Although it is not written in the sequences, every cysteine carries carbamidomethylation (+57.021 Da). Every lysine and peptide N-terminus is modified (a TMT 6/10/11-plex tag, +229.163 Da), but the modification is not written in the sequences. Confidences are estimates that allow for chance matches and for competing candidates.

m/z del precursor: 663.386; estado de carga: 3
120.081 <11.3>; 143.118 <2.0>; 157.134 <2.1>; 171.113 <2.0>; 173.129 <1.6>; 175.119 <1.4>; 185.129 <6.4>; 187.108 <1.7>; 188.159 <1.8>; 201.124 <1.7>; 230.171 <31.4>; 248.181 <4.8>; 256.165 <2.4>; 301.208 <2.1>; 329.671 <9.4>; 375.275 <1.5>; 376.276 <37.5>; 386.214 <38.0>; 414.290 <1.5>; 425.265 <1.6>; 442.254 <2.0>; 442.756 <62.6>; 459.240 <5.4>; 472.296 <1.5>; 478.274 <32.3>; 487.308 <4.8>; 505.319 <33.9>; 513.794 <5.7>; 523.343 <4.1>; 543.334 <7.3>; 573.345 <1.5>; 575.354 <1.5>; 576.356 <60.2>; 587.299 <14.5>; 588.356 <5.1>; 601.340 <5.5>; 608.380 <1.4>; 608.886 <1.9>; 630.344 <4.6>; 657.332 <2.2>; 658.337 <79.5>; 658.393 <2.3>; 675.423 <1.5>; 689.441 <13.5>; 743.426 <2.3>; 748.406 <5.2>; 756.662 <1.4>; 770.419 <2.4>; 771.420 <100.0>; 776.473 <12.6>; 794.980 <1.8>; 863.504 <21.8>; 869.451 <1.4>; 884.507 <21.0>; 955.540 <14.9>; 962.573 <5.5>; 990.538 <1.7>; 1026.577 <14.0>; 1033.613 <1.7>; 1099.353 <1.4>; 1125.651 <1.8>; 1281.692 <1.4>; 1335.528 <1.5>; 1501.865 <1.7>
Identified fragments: {"771.420": "b6", "658.337": "b5", "576.356": "y3", "376.276": "y1", "505.319": "y2", "230.171": "intact tag", "863.504": "y6", "884.507": "b7", "955.540": "b8", "587.299": "b4", "1026.577": "b9", "689.441": "y4", "776.473": "y5", "185.129": "int(AI)", "962.573": "y7", "459.240": "b2", "487.308": "y2-18", "630.344": "a5", "256.165": "int(AAI)", "743.426": "a6", "157.134": "int(AI-28)", "143.118": "int(AV-28)", "171.113": "int(AV)", "1125.651": "b10", "1033.613": "y8", "201.124": "int(SI)", "187.108": "int(VS)", "173.129": "int(SI-28)", "1281.692": "b12-18"}
Assignment: NDGAAILAAVSSIAQ[Deamidated]K, firm, 99%
Mods: deamidation on Q15; Elemental formula: C81[13C]8H152N20[15N]2O28; Theoretical neutral mass: 1987.1356 Da; Share of listed intensity explained: 69%; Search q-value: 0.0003; Taxon: Homo sapiens; Stretches of unproven order: N1-D2, G3-A4

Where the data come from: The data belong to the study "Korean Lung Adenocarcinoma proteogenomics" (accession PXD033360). The sample was obtained from Homo sapiens. Experimental condition: material: lung tissue; clinical group: never-smoker lung adenocarcinoma without EGFR or ALK alteration; extract: tryptic peptides, high-pH reversed-phase fraction, global proteome; fraction: 11. Protein digestion was performed with trypsin. Note that the data were acquired on Q Exactive with HCD fragmentation.